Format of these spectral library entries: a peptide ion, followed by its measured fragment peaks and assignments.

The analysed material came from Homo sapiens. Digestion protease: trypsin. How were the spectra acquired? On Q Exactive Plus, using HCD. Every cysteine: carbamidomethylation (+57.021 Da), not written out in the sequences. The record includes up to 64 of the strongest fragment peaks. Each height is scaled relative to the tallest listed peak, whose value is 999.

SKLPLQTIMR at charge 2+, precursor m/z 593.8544
mz=101.071 int=82 "imm. Q"
mz=102.055 int=105
mz=104.053 int=44 "imm. M"
mz=110.071 int=327
mz=112.087 int=58 "imm. R-NH3"
mz=116.071 int=40
mz=120.081 int=392
mz=129.102 int=770
mz=130.086 int=144
mz=133.086 int=81
mz=136.076 int=232
mz=141.102 int=35
mz=143.118 int=74
mz=147.113 int=191
mz=155.081 int=35
mz=155.093 int=46
mz=157.097 int=35
mz=157.133 int=65
mz=158.092 int=55 "y1-NH3"
mz=159.092 int=62
mz=169.133 int=49
mz=171.112 int=57
mz=173.128 int=47
mz=175.119 int=341 "y1"
mz=183.149 int=111 "int(LP-CO)"
mz=185.128 int=49
mz=185.164 int=58
mz=187.144 int=42 "int(TI-CO)"
mz=197.128 int=74 "int(TI-H2O)"
mz=197.165 int=38
mz=198.123 int=71 "b2-H2O"
mz=199.179 int=60
mz=200.140 int=38
mz=201.124 int=59
mz=211.144 int=76 "int(LP)"
mz=215.139 int=72 "int(TI)"
mz=216.134 int=311 "b2"
mz=226.118 int=44
mz=228.134 int=49
mz=243.133 int=38
mz=244.165 int=62
mz=249.097 int=48
mz=251.150 int=38
mz=258.144 int=40
mz=266.124 int=40
mz=270.181 int=157 "b5++"
mz=287.150 int=56
mz=288.202 int=66
mz=294.181 int=86
mz=304.175 int=37
mz=311.207 int=221 "b3-H2O"
mz=329.218 int=254 "b3"
mz=339.202 int=51 "int(PLQ)"
mz=429.747 int=81 "y7++"
mz=502.258 int=39
mz=520.293 int=59 "y4"
mz=648.353 int=116 "y5"
mz=761.442 int=64
mz=841.467 int=35 "y7-NH3"
mz=858.486 int=999 "y7"
mz=883.437 int=61
mz=923.499 int=83
mz=971.571 int=205 "y8"
mz=973.551 int=44
Confidence: 99%

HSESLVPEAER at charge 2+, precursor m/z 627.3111
mz=102.055 int=32 "imm. E"
mz=110.071 int=999 "imm. H"
mz=112.087 int=21 "imm. R-NH3"
mz=120.081 int=19
mz=124.063 int=19
mz=129.102 int=129
mz=130.086 int=32
mz=136.076 int=29
mz=138.066 int=35
mz=147.113 int=57
mz=152.082 int=32
mz=156.076 int=28
mz=158.092 int=19 "y1-NH3"
mz=173.129 int=25
mz=175.119 int=193 "y1"
mz=179.093 int=28
mz=180.077 int=35
mz=195.088 int=25
mz=197.103 int=58 "a2"
mz=207.089 int=34 "b2-H2O"
mz=207.112 int=40
mz=217.081 int=21 "int(SE)"
mz=225.098 int=345 "b2"
mz=226.121 int=20
mz=227.101 int=25 "int(PE)"
mz=235.107 int=54
mz=244.128 int=26
mz=261.155 int=69
mz=306.119 int=96
mz=318.119 int=23
mz=328.151 int=22
mz=336.130 int=32 "b3-H2O"
mz=354.140 int=41 "b3"
mz=358.171 int=20 "y3-NH3"
mz=375.200 int=91 "y3"
mz=392.197 int=32
mz=393.198 int=48
mz=399.189 int=22
mz=423.160 int=28 "b4-H2O"
mz=427.182 int=32 "int(PEAE)"
mz=441.171 int=41 "b4"
mz=526.260 int=37 "a5"
mz=536.246 int=57 "b5-H2O"
mz=541.260 int=19
mz=554.256 int=48 "b5"
mz=556.263 int=21
mz=562.761 int=36
mz=584.267 int=78 "y5-NH3"
mz=594.764 int=39
mz=595.249 int=20
mz=601.293 int=325 "y5"
mz=609.298 int=22
mz=618.305 int=188 "precursor-H2O++"
mz=625.327 int=27 "a6"
mz=635.314 int=46 "b6-H2O"
mz=653.324 int=63 "b6"
mz=700.363 int=117 "y6"
mz=813.447 int=71 "y7"
mz=900.478 int=217 "y8"
mz=1011.516 int=31 "y9-H2O"
mz=1029.520 int=284 "y9"
mz=1098.542 int=40 "y10-H2O"
mz=1116.552 int=450 "y10"
mz=1126.537 int=95
Confidence: 99%

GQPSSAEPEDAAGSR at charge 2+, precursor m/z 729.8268
mz=110.071 int=31
mz=129.066 int=79 "int(AG)"
mz=129.102 int=102
mz=130.086 int=45
mz=141.066 int=27 "int(SA-H2O)"
mz=147.113 int=53
mz=152.034 int=33
mz=157.097 int=107 "int(PS-CO)"
mz=159.076 int=39 "int(SA)"
mz=167.081 int=39 "int(PS-H2O)"
mz=169.061 int=161 "b2-NH3"
mz=175.119 int=74 "y1"
mz=185.092 int=142 "int(PS)"
mz=186.087 int=217 "b2"
mz=201.086 int=31 "int(AE)"
mz=213.087 int=38
mz=218.149 int=27
mz=254.113 int=111 "int(PSS-H2O)"
mz=270.108 int=30 "int(SAE-H2O)"
mz=272.123 int=65 "int(PSS)"
mz=272.171 int=33
mz=288.118 int=32 "int(SAE)"
mz=319.172 int=29 "y3"
mz=325.150 int=62
mz=343.161 int=78 "int(PSSA)"
mz=390.209 int=41 "y4"
mz=401.689 int=72 "y8++"
mz=402.282 int=52
mz=436.183 int=36
mz=444.206 int=58
mz=454.193 int=59
mz=461.247 int=184 "y5"
mz=472.203 int=193 "int(PSSAE)"
mz=508.753 int=60
mz=509.255 int=151
mz=536.240 int=29 "y11-H2O++"
mz=550.226 int=28
mz=552.770 int=35
mz=571.759 int=26
mz=576.273 int=63 "y6"
mz=596.285 int=40
mz=628.277 int=30 "y13-H2O++"
mz=637.286 int=211 "y13++"
mz=657.287 int=32 "b7"
mz=697.350 int=35
mz=697.836 int=29
mz=705.312 int=29 "y7"
mz=711.323 int=48
mz=802.367 int=999 "y8"
mz=805.417 int=41
mz=878.475 int=77
mz=879.464 int=31
mz=913.390 int=38
mz=931.408 int=213 "y9"
mz=1002.447 int=148 "y10"
mz=1016.497 int=26
mz=1017.500 int=68
mz=1089.482 int=206 "y11"
mz=1142.495 int=45
mz=1158.486 int=27
mz=1176.508 int=141 "y12"
mz=1186.492 int=29
mz=1273.566 int=282 "y13"
mz=1275.549 int=36
Confidence: 99%

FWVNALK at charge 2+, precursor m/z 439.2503
mz=103.054 int=29
mz=110.071 int=87
mz=120.081 int=999 "imm. F"
mz=129.102 int=113 "y1-H2O"
mz=130.065 int=28
mz=130.086 int=75 "y1-NH3"
mz=132.081 int=48
mz=136.076 int=122
mz=143.118 int=60
mz=147.092 int=36
mz=147.113 int=119 "y1"
mz=157.133 int=18
mz=158.094 int=21 "int(NA-CO)"
mz=159.091 int=130 "imm. W"
mz=170.060 int=22
mz=175.086 int=379
mz=175.118 int=87
mz=183.113 int=18
mz=186.087 int=26 "int(NA)"
mz=187.086 int=62
mz=199.181 int=43
mz=201.123 int=141
mz=214.118 int=83 "int(VN)"
mz=219.149 int=122
mz=229.118 int=20
mz=233.165 int=24
mz=235.118 int=18
mz=242.186 int=19 "y2-H2O"
mz=247.144 int=20
mz=249.159 int=29
mz=258.160 int=19
mz=260.197 int=76 "y2"
mz=261.136 int=23
mz=272.136 int=26
mz=283.143 int=18
mz=285.155 int=215 "int(VNA)"
mz=299.171 int=39 "int(NAL)"
mz=306.160 int=165 "a2"
mz=310.140 int=36
mz=324.663 int=18
mz=331.234 int=65 "y3"
mz=334.153 int=56 "b2"
mz=353.161 int=21
mz=353.217 int=23
mz=357.203 int=27 "y6-NH3++"
mz=370.244 int=29
mz=371.170 int=22
mz=398.244 int=21
mz=400.197 int=34 "int(WVN)"
mz=402.251 int=27
mz=428.252 int=26 "y4-NH3"
mz=445.277 int=93 "y4"
mz=471.234 int=46 "int(WVNA)"
mz=478.263 int=35
mz=502.278 int=23
mz=515.329 int=104
mz=544.345 int=279 "y5"
mz=551.265 int=25
mz=630.357 int=176
mz=648.317 int=38
mz=656.374 int=25
mz=677.316 int=18
mz=730.426 int=111 "y6"
mz=777.425 int=75
Confidence: 99%

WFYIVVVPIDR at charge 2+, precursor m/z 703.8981
mz=101.071 int=158
mz=102.055 int=143
mz=103.054 int=93
mz=104.053 int=148
mz=110.071 int=363
mz=112.087 int=93 "imm. R-NH3"
mz=120.081 int=999 "imm. F"
mz=129.102 int=442
mz=130.065 int=240
mz=130.086 int=198
mz=136.076 int=499 "imm. Y"
mz=143.118 int=109
mz=147.113 int=330
mz=157.133 int=165
mz=159.092 int=377 "imm. W"
mz=170.060 int=144
mz=173.129 int=119
mz=175.119 int=616 "y1"
mz=183.149 int=181 "int(PI-CO)"
mz=185.091 int=73
mz=185.129 int=179
mz=185.164 int=143
mz=187.144 int=229
mz=197.129 int=135 "int(VP)"
mz=199.180 int=190
mz=201.123 int=202
mz=211.143 int=107 "int(PI)"
mz=215.138 int=182
mz=227.175 int=134
mz=228.136 int=114
mz=233.164 int=95
mz=234.127 int=207
mz=240.134 int=78
mz=241.082 int=74
mz=244.092 int=98
mz=249.159 int=175 "int(YI-CO)"
mz=268.166 int=77
mz=272.171 int=140
mz=277.154 int=79 "int(YI)"
mz=288.203 int=111
mz=289.132 int=411
mz=299.122 int=101
mz=306.159 int=577 "a2"
mz=311.139 int=92 "int(FY)"
mz=317.129 int=121
mz=326.172 int=74 "int(PID)"
mz=334.154 int=509 "b2"
mz=376.222 int=88 "int(YIV)"
mz=406.200 int=72
mz=414.150 int=101
mz=483.256 int=173 "y4-NH3"
mz=497.217 int=210 "b3"
mz=500.284 int=305 "y4"
mz=599.355 int=228 "y5"
mz=668.406 int=74
mz=698.417 int=477 "y6"
mz=757.384 int=113
mz=781.493 int=107
mz=797.487 int=610 "y7"
mz=880.554 int=110
mz=910.571 int=367 "y8"
mz=925.529 int=73
mz=958.527 int=100
mz=1073.636 int=521 "y9"
Confidence: 99%